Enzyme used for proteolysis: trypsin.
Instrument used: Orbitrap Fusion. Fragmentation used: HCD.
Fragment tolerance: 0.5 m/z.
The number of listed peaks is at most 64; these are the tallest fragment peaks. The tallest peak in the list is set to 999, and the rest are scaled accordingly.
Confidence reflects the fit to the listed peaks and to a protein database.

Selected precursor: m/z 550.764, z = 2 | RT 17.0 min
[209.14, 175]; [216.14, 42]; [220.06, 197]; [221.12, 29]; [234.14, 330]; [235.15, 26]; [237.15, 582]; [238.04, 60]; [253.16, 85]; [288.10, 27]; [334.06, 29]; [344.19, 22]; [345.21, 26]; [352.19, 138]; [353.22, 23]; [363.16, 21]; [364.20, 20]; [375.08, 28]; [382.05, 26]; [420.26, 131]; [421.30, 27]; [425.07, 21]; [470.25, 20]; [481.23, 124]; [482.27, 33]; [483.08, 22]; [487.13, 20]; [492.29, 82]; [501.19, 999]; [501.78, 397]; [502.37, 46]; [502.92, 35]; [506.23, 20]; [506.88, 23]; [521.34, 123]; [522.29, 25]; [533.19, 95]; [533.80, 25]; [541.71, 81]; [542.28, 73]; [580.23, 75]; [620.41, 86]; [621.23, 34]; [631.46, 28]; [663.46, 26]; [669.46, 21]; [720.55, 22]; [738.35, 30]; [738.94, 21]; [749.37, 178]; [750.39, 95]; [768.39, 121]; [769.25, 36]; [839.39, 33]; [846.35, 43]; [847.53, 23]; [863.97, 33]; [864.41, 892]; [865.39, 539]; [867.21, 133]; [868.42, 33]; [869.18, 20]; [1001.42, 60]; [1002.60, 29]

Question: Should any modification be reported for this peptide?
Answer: No, nothing to report.

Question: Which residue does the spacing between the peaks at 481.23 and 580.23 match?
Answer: The spacing comes out at 99.00. That corresponds to valine (V), residue mass 99.07.

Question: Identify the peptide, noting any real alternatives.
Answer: VHDEVTGESK (very high, 99%)

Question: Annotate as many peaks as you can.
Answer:
m/z 501.19: y9++
m/z 864.41: y8
m/z 237.15: b2
m/z 865.39: y8 13C
m/z 234.14: y2
m/z 749.37: y7
m/z 209.14: a2
m/z 352.19: b3
m/z 420.26: y4
m/z 481.23: b4
m/z 521.34: y5
m/z 750.39: y7 13C
m/z 620.41: y6
m/z 492.29: y9-H2O++
m/z 541.71: p-H2O++
m/z 580.23: b5
m/z 1001.42: y9
m/z 846.35: y8-H2O
m/z 216.14: y2-H2O
m/z 621.23: y6 13C
m/z 839.39: a8
m/z 482.27: b4 13C
m/z 738.35: b7
m/z 1002.60: y9 13C
m/z 421.30: y4 13C
m/z 345.21: y3-H2O
m/z 522.29: y5 13C
m/z 353.22: b3 13C
m/z 847.53: y8-H2O 13C
m/z 363.16: y3

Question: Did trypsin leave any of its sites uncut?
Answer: It has none.

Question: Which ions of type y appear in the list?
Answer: y2, y3, y4, y5, y6, y7, y8 and y9.